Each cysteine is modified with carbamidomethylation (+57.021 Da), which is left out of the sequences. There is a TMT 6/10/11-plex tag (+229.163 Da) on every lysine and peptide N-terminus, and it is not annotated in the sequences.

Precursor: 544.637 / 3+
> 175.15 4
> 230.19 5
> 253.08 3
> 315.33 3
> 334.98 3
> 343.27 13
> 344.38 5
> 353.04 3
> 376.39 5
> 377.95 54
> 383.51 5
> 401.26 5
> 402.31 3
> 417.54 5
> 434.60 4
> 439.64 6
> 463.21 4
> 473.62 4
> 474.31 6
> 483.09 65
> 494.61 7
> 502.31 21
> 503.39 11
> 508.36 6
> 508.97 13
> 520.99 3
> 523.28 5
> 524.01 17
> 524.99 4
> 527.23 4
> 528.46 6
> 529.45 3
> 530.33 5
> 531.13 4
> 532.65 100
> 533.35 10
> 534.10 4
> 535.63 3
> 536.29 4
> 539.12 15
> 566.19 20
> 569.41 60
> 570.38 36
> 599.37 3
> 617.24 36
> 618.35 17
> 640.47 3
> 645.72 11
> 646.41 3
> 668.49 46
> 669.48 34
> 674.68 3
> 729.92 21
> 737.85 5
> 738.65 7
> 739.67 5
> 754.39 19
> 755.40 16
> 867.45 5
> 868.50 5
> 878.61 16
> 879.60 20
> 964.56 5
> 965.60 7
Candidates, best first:
- IPEVPLHDTPER (confident, 99%)
Modified residues: only the fixed ones | Elemental formula: C70[13C]4H119N18[15N]O22 | Theoretical neutral mass: 1630.8882 Da | Share of listed intensity explained: 60% | Backbone bonds with an ion: 9 of 11 | Protein: Structure-specific endonuclease subunit EME1 (EME1, Q96AY2) | Observed mass: 1630.889 Da | Order not shown by the fragments: P2-E3, P10-E11
Peak assignments: {"y1": 175.15, "a1": 315.33, "b1": 343.27, "y6^2": 377.95, "y3": 401.26, "y8^2": 483.09, "y4": 502.31, "b7^2": 508.36, "y9^2": 532.65, "b8^2": 566.19, "b3": 569.41, "y5-H2O": 599.37, "y5": 617.24, "y5 iso1": 618.35, "a4": 640.47, "y11^2": 645.72, "b4": 668.49, "y6": 754.39, "y7": 867.45, "b6": 878.61, "y8": 964.56}

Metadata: The sample comes from Homo sapiens. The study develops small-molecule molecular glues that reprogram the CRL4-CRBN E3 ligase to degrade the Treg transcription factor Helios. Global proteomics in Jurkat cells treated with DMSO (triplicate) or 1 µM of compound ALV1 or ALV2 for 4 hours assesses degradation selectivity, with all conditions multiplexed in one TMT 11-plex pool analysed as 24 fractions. Conditions of this sample: run type: fraction series; strain: Jurkat; material: cells; health: T-cell acute lymphoblastic leukemia cell line; time: 4 hours; tmt channels: vehicle (DMSO) x3, ALV1 1 µM, ALV2 1 µM; fraction: 23. Peptides were produced with trypsin as the protease. MS2 spectra: CID, acquired on Orbitrap Fusion Lumos. The fragment scans are low resolution (about ±0.5 m/z).